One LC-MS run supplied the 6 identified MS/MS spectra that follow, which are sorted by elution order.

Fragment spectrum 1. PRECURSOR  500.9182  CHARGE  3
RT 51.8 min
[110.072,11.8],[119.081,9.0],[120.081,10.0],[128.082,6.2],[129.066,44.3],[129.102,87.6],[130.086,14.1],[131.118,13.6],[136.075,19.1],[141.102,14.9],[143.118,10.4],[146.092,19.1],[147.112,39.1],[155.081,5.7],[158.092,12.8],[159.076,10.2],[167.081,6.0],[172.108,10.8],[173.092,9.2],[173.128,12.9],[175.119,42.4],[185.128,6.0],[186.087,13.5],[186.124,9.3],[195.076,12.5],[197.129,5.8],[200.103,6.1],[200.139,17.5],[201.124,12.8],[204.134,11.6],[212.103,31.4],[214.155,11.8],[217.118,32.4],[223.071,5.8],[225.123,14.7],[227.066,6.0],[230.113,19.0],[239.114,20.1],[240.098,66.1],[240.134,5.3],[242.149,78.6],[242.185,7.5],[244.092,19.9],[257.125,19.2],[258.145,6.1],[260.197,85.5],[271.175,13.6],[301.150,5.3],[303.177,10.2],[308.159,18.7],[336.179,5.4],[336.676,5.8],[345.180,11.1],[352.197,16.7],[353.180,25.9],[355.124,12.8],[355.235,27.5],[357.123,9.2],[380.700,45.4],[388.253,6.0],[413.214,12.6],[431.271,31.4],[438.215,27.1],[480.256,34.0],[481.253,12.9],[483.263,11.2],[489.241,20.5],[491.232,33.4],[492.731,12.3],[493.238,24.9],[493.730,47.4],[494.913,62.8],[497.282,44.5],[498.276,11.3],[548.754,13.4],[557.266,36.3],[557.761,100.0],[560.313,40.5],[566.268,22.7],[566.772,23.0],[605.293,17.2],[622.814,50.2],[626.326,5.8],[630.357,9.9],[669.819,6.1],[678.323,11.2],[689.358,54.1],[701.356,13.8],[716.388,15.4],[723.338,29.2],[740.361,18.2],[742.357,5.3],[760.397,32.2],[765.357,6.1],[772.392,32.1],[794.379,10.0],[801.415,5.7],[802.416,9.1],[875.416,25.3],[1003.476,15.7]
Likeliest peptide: QQLQQDAEEQRK
Confidence in the match: 99%
Fragment ions: 129.10 -> y1-H2O; 130.09 -> y1-NH3; 147.11 -> y1; 214.16 -> int(QL-CO); 239.11 -> b2-H2O; 240.10 -> b2-NH3; 242.15 -> int(QL); 244.09 -> int(QD); 257.13 -> b2; 336.18 -> y5-H2O^2; 345.18 -> y5^2; 352.20 -> b3-H2O; 353.18 -> b3-NH3; 380.70 -> y6^2; 431.27 -> y3; 438.22 -> y7^2; 480.26 -> b4-H2O; 493.24 -> y8-H2O^2; 493.73 -> y8-NH3^2; 494.91 -> p-H2O^3; 498.28 -> b4; 557.27 -> y9-H2O^2; 557.76 -> y9-NH3^2; 560.31 -> y4; 566.27 -> y9^2; 566.77 -> y9^2 M+1; 622.81 -> y10^2; 626.33 -> b5; 678.32 -> y11-NH3^2; 689.36 -> y5; 723.34 -> b6-H2O; 760.40 -> y6; 794.38 -> b7-H2O; 875.42 -> y7; 1003.48 -> y8

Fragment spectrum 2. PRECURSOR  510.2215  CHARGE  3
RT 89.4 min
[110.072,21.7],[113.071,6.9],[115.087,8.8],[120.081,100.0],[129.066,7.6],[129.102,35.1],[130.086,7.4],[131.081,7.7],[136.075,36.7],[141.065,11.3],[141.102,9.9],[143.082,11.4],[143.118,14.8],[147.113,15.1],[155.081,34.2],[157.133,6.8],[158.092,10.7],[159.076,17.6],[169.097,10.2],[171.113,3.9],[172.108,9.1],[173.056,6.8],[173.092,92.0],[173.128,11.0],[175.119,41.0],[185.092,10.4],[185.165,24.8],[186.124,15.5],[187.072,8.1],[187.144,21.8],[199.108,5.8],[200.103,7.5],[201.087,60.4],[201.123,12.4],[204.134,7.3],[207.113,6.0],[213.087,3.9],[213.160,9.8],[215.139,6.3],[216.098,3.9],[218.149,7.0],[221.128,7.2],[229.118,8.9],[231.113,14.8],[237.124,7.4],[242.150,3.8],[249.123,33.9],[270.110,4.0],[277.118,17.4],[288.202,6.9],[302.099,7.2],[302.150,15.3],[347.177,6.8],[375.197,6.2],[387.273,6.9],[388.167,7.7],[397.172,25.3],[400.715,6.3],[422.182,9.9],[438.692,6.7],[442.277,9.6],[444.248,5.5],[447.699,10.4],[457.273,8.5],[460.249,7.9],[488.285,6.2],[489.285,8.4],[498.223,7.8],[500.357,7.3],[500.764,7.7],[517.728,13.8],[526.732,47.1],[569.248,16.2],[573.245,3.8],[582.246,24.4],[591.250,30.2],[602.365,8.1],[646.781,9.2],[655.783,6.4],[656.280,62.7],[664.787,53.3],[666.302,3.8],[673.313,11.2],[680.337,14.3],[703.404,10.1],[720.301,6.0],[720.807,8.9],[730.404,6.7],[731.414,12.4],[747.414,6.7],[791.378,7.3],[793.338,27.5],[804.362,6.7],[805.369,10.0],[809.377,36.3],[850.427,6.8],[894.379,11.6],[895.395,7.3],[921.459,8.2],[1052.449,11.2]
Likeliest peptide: AEFEGTTHSFSC[Carbamidomethyl]R
Confidence in the match: 99%
Fragment ions: 110.07 -> imm H; 120.08 -> imm F; 131.08 -> int(GT-CO); 141.07 -> int(GT-H2O); 158.09 -> y1-NH3; 159.08 -> int(GT); 173.09 -> a2; 175.12 -> y1; 187.07 -> int(EG); 201.09 -> b2; 249.12 -> int(EF-CO); 277.12 -> int(EF); 388.17 -> y6-H2O^2; 397.17 -> y6^2; 422.18 -> y3; 438.69 -> y7-H2O^2; 447.70 -> y7^2; 498.22 -> y8^2; 517.73 -> y9-H2O^2; 526.73 -> y9^2; 569.25 -> y4; 582.25 -> y10-H2O^2; 591.25 -> y10^2; 655.78 -> y11-H2O^2; 656.28 -> y5; 664.79 -> y11^2; 720.30 -> y12-H2O^2; 720.81 -> y12-H2O^2 M+1; 793.34 -> y6; 894.38 -> y7; 1052.45 -> y9

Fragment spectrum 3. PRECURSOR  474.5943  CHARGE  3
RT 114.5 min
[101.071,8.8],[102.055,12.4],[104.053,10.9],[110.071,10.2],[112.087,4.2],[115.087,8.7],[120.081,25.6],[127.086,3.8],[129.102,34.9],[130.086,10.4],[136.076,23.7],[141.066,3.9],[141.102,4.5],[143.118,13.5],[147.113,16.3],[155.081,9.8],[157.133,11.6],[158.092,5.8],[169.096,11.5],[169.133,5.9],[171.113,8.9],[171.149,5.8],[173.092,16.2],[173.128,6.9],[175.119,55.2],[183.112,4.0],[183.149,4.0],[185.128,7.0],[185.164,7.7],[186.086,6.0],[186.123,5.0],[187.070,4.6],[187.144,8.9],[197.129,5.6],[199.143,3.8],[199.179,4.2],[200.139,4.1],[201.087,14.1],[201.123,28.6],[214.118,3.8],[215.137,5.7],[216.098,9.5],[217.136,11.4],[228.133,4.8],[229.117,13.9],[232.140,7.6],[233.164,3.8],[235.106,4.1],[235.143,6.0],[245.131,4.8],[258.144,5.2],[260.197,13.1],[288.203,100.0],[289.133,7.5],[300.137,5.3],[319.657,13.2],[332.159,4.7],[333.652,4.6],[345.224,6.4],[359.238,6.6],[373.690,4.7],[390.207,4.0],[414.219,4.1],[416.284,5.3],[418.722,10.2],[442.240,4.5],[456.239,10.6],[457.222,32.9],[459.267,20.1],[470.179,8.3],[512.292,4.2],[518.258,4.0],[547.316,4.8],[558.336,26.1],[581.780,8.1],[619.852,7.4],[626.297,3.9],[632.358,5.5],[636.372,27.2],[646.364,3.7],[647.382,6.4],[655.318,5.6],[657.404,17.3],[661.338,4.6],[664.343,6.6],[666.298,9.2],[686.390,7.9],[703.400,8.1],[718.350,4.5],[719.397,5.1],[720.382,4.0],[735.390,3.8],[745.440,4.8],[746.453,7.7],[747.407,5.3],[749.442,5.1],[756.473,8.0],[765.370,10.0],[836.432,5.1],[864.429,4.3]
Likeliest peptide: TAHC[Carbamidomethyl]PVVVVNLGR
Confidence in the match: 99%
Fragment ions: 110.07 -> imm H; 112.09 -> imm R-NH3; 155.08 -> b2-H2O; 158.09 -> y1-NH3; 173.09 -> b2; 175.12 -> y1; 232.14 -> y2; 333.65 -> b6^2; 345.22 -> y3; 442.24 -> y4-NH3; 459.27 -> y4; 470.18 -> b4; 558.34 -> y5; 657.40 -> y6; 666.30 -> b6; 756.47 -> y7; 765.37 -> b7

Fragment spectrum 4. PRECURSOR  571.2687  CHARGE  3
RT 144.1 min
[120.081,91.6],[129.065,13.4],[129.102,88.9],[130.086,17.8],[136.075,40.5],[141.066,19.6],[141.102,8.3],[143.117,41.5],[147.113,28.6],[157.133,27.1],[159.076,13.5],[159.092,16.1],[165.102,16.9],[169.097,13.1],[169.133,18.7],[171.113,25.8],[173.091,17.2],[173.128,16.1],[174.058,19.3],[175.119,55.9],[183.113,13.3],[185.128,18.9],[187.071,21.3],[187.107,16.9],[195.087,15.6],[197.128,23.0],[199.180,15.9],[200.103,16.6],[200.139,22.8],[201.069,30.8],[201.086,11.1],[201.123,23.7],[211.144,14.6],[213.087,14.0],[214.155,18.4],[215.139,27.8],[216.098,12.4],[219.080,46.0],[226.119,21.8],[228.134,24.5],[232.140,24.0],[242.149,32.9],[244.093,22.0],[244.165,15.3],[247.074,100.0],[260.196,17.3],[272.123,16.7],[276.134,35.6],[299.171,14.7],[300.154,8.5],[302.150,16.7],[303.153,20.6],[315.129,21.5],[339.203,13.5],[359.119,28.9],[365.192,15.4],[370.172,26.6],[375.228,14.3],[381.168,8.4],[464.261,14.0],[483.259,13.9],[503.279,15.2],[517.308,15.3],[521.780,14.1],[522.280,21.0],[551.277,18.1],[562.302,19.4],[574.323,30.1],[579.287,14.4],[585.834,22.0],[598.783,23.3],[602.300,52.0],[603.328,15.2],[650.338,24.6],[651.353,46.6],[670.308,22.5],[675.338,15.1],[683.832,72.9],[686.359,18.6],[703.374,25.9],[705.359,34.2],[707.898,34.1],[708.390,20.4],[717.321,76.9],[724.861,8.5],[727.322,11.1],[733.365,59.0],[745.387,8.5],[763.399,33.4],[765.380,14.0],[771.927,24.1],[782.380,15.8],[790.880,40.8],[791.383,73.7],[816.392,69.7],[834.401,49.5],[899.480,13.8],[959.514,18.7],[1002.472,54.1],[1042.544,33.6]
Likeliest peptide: MDVGLGHWVDGGQQGR
Confidence in the match: 99%
Fragment ions: 159.09 -> imm W; 175.12 -> y1; 219.08 -> a2; 228.13 -> int(GLG); 232.14 -> y2; 247.07 -> b2; 272.12 -> int(DVG); 365.19 -> int(GLGH); 381.17 -> int(GHW); 598.78 -> y11^2; 602.30 -> y6; 683.83 -> y13^2; 717.32 -> y7; 733.37 -> y14^2; 790.88 -> y15^2; 791.38 -> y15^2 M+1; 816.39 -> y8; 1002.47 -> y9

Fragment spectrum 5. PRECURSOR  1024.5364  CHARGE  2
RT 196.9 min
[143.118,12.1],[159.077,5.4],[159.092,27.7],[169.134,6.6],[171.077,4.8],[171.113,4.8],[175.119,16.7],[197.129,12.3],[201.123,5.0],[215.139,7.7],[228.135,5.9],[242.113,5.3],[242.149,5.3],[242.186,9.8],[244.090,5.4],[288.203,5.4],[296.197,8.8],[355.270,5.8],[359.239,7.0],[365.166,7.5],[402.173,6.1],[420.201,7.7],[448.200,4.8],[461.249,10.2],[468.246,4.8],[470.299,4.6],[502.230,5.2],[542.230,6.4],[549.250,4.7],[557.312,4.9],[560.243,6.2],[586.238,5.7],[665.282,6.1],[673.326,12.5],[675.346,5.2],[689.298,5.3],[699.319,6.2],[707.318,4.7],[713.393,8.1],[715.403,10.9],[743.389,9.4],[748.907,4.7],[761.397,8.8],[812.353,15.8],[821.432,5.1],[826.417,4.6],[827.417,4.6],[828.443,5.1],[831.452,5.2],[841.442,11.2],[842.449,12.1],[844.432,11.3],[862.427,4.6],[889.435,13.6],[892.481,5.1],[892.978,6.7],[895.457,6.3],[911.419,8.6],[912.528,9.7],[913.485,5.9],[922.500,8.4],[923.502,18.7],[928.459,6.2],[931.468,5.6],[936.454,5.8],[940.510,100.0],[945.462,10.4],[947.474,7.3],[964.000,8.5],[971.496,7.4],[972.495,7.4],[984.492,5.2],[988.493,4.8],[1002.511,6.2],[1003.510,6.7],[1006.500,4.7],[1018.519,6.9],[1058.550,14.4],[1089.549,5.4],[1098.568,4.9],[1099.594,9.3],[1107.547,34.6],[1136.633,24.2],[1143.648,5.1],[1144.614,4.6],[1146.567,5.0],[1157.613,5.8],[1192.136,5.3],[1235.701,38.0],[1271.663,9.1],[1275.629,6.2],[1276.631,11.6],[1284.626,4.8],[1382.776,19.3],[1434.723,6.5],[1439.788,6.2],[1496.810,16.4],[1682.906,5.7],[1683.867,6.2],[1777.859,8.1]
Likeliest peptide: KEIATAYNVLDDAEGVALR
Confidence in the match: 90%
Fragment ions: 175.12 -> y1; 288.20 -> y2; 359.24 -> y3; 715.40 -> y7; 945.46 -> y9; 1058.55 -> y10; 1157.61 -> y11; 1271.66 -> y12; 1434.72 -> y13

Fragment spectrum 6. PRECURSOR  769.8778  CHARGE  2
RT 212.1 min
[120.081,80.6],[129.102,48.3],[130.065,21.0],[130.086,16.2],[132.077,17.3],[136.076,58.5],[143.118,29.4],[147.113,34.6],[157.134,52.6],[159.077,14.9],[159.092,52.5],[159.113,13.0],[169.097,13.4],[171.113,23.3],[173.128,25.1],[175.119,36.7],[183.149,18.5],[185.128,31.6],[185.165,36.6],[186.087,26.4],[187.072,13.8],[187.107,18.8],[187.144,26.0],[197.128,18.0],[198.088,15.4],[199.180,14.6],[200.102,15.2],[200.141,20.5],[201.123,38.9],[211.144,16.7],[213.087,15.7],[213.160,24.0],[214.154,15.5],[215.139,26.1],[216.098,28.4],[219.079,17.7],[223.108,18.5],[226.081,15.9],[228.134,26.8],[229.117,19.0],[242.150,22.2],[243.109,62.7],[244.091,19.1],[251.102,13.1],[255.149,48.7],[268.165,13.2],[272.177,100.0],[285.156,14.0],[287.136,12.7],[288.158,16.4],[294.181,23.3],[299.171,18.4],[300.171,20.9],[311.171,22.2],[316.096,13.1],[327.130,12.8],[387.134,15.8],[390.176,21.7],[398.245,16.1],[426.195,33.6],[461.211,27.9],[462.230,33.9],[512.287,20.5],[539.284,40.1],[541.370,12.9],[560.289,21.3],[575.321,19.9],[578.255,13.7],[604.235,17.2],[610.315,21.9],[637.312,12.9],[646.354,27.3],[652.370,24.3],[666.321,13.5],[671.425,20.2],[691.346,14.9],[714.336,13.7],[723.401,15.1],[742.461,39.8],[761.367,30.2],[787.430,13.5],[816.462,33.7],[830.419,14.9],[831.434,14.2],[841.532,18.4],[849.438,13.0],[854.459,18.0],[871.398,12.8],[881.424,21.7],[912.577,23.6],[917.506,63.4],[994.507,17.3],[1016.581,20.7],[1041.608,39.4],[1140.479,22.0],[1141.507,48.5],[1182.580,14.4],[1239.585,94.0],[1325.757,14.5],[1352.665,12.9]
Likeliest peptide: WLGGMLTNWTTMK
Confidence in the match: 99%
Fragment ions: 129.10 -> y1-H2O; 130.09 -> y1-NH3; 147.11 -> y1; 159.09 -> imm W; 272.18 -> a2; 300.17 -> b2; 462.23 -> y4-H2O; 666.32 -> y5; 761.37 -> p-NH3^2; 881.42 -> y7; 994.51 -> y8; 1182.58 -> y10; 1239.59 -> y11; 1352.67 -> y12

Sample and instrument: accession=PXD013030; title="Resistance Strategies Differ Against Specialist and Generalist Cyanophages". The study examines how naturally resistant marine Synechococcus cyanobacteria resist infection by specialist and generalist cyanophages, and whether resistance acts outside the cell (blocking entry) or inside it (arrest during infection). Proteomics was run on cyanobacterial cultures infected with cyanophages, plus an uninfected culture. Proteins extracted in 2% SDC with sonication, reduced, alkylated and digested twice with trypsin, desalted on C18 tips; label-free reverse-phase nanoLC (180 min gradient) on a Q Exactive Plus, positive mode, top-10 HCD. The sample: organism: Synechococcus; treatment: cyanophage infection. Protease: trypsin. Fragmentation was done with HCD.